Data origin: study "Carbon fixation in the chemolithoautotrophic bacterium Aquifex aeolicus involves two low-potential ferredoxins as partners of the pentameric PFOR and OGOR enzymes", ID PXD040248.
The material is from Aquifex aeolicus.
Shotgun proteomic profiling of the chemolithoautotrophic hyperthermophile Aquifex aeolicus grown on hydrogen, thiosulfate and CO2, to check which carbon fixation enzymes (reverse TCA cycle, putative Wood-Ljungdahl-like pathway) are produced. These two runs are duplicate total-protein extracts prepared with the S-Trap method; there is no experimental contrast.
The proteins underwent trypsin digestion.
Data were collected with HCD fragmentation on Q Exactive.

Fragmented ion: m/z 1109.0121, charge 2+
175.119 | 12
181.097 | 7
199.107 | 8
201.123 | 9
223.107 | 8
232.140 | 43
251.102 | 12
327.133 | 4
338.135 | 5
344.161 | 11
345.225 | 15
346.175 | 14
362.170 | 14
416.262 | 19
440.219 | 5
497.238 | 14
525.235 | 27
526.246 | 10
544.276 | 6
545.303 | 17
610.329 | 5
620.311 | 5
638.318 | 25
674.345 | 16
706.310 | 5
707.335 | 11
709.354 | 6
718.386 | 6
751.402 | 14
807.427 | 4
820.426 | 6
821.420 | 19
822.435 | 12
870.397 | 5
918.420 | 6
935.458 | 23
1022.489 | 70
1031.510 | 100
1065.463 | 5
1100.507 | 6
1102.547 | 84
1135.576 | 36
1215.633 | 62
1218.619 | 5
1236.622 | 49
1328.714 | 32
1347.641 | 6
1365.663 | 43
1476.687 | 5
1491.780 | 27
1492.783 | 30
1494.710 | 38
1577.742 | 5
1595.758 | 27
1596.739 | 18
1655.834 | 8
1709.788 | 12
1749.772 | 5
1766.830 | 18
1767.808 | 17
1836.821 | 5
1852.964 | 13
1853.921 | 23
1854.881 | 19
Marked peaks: y1 = 175.119 | y2 = 232.140 | y3 = 345.225 | y4 = 416.262 | y5 = 545.303 | y6 = 674.345 | y7 = 821.420 | y8 = 935.458 | y9 = 1022.489 | y10 = 1135.576 | y11 = 1236.622 | y12 = 1365.663 | y13 = 1494.710 | y14 = 1595.758 | y15 = 1709.788 | y16 = 1766.830 | b2 = 201.123 | y11-H2O = 1218.619 | y12-H2O = 1347.641 | y13-H2O = 1476.687 | y14-H2O = 1577.742 | y17-NH3 = 1836.821 | b3-H2O = 346.175 | b7-NH3 = 706.310 | parent-NH3++ = 1100.507 | internal SY-CO = 223.107 | internal SY = 251.102 | internal SYS = 338.135
Rank 1: ISYSGNTEETLSNFEEAIGR, probable
PTMs: none
Elemental formula: C94H145N25O37
Calculated monoisotopic mass: 2216.0233 Da
Mass error: -6.2 ppm
Explained intensity: 45%
Bond coverage: 17 of 19
Source protein: Bifunctional phosphoglucose/phosphomannose isomerase (aq_750, O66954)
Taxon: Aquifex aeolicus
Precursor neutral mass: 2216.010 Da
Peptide ends: one end was not made by the enzyme
Order taken from the database: I1-S2, Y3-S4